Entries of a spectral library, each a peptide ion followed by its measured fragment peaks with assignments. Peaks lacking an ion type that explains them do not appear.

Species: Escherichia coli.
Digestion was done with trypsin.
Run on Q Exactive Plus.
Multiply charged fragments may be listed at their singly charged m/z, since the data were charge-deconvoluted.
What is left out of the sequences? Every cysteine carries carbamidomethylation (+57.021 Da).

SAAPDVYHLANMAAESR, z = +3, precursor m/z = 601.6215
104.053  6 = immonium M
110.071  6 = immonium H
131.081  54 = a2
159.076  100 = b2
175.118  18 = y1
185.091  7 = internal-PD-CO
213.086  9 = internal-PD
230.113  6 = b3
262.150  14 = y2
462.233  13 = y4
533.263  12 = y5
664.301  6 = y6
787.379  83 = y14(2+)
822.896  51 = y15(2+)
849.376  40 = y8
962.475  15 = y9
1476.689  26 = y13
1573.736  63 = y14
1574.734  67 = y14 isotope
Certainty: very strong

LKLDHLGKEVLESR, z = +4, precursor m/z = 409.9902
102.056  11 = immonium E
110.072  14 = immonium H
175.119  37 = y1
242.187  8 = b2
262.151  63 = y2
373.188  8 = y3-H2O
389.889  8 = y10(3+)
391.195  100 = y3
405.485  8 = parent-H2O(4+)
459.259  7 = y8(2+)
504.278  78 = y4
515.794  8 = y9(2+)
517.806  7 = b9(2+)
603.348  34 = y5
732.388  16 = y6
1395.765  36 = y12
1523.857  85 = y13
Certainty: very strong